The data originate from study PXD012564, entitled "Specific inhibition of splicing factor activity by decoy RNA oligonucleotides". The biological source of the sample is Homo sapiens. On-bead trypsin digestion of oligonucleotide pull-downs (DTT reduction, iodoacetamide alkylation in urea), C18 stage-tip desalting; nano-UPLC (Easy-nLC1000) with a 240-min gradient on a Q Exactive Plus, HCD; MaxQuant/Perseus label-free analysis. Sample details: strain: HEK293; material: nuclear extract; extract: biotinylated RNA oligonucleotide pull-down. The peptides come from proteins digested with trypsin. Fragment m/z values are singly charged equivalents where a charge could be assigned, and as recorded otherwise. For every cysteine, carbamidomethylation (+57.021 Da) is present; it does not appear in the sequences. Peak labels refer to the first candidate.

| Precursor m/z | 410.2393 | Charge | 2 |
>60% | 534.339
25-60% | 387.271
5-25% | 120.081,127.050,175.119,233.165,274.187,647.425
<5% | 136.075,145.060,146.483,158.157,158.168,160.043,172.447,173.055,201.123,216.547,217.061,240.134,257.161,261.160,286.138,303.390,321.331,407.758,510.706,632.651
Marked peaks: [(120.081, "imm F"), (145.060, "a2"), (173.055, "b2"), (175.119, "y1"), (233.165, "IF-CO internal"), (257.161, "y2-NH3"), (261.160, "IF internal"), (274.187, "y2"), (286.138, "b3"), (387.271, "y3"), (534.339, "y4"), (647.425, "y5")]
Rank 1: GDIFLVR
Match probability: 0.99
PTMs: none; Chemical formula: C38H62N10O10; Calculated mass: 818.4650 Da; Error: -1.2 ppm; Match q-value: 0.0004; Protein match: Transitional endoplasmic reticulum ATPase (VCP, P55072); Position in protein: 149-155; Protein's organism: Homo sapiens; Observed mass: 818.464 Da; Order not shown by the fragments: G1-D2